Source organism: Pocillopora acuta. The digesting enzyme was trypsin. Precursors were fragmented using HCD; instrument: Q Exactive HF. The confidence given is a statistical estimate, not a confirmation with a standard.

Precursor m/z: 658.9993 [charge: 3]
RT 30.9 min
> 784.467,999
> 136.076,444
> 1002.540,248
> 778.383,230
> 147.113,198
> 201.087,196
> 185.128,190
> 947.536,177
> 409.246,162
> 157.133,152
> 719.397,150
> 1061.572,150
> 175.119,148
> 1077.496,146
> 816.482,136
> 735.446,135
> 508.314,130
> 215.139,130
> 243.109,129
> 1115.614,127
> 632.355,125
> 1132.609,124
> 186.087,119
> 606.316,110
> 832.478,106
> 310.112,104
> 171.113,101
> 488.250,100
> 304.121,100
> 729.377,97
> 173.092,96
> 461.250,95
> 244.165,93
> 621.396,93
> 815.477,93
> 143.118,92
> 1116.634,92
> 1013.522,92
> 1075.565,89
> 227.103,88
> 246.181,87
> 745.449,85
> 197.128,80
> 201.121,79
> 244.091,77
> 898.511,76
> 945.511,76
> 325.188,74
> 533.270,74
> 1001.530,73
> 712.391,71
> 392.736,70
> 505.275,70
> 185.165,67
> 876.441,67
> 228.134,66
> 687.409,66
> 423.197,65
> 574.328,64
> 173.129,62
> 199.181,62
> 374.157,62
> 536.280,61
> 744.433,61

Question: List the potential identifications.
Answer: GGQLIHGDPSDYNLVYVK
Conf.: high

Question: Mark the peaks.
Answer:
136.076 Y immonium
147.113 y1
243.109 b3
246.181 y2
310.112 internal-HGD
409.246 y3
423.197 internal-IHGD
508.314 y4
621.396 y5
735.446 y6
778.383 b8
898.511 y7
1013.522 y8
1077.496 b11
Looks chimeric with: LAANYPLLTGQR (2+, m/z 658.87): y1 175.119, b2 185.128, y4 461.250, b5 533.270, y5 574.328, y7 784.467, y8 947.536, y9 1061.572, y10 1132.609